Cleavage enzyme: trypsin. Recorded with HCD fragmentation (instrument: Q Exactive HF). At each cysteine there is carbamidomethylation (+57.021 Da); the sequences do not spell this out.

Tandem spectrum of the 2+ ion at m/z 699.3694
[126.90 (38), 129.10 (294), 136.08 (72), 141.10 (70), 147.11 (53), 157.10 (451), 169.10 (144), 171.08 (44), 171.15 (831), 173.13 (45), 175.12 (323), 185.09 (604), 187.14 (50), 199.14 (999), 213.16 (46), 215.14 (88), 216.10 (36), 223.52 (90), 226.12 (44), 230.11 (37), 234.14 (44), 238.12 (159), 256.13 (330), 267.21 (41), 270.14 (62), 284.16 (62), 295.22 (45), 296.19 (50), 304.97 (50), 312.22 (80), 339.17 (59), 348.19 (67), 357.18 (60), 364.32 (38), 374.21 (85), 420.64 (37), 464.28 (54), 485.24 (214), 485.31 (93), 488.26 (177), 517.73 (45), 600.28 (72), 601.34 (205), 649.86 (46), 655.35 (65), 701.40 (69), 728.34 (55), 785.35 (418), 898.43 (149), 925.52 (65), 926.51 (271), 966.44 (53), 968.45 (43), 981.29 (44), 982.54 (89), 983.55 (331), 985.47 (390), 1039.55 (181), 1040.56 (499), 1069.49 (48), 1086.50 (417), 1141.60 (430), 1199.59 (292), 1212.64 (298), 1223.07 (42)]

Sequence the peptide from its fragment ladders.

The neutral mass calculated from the precursor m/z 699.3694 and charge 2+ is 1396.724 Da.

We read the y series from the C-terminus, starting from water plus a proton (19.018):
y1 147.11: +128.09 = K
y2 234.14: +87.03 = S
y3 348.19: +114.05 = N
y4 485.24: +137.05 = H
y6 728.34: +243.10 = a gap (could be D + Q, or E + N, or G + W, in either order)
y7 785.35: +57.01 = G
y8 898.43: +113.08 = L/I
y9 985.47: +87.04 = S
y10 1086.50: +101.03 = T
y11 1199.59: +113.09 = L/I
Last y ion to MH+: 198.14 = a gap consistent with V + V

Stepping through the b ions from the N-terminus, beginning from a proton (1.007):
b2 199.14: +198.13 = a gap consistent with V + V
b3 312.22: +113.08 = L/I

Together the steps give <198.13>LTSLG<243.10>HNSK, with each open stretch written as its mass. I and L are not distinguished.

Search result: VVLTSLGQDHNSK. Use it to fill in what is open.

- VV: calculated 198.137, observed 198.13
- QD: calculated 243.086, observed 243.10
Total: 1396.731 Da calculated, 1396.724 Da from the precursor.

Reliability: 99%
Fragment ions:
mz,ion
147.11,y1
234.14,y2
348.19,y3
485.24,y4
728.34,y6
785.35,y7
898.43,y8
985.47,y9
1086.50,y10
1199.59,y11
199.14,b2
312.22,b3
129.10,y1-H2O
968.45,y9-NH3
1069.49,y10-NH3
171.15,a2
Likely interfering peptide: SPATGGPQVLNAQR [z=2] - y1 175.12, b2 185.09, b3 256.13, y3 374.21, y4 488.26, y5 601.34, y9 982.54, y10 1039.55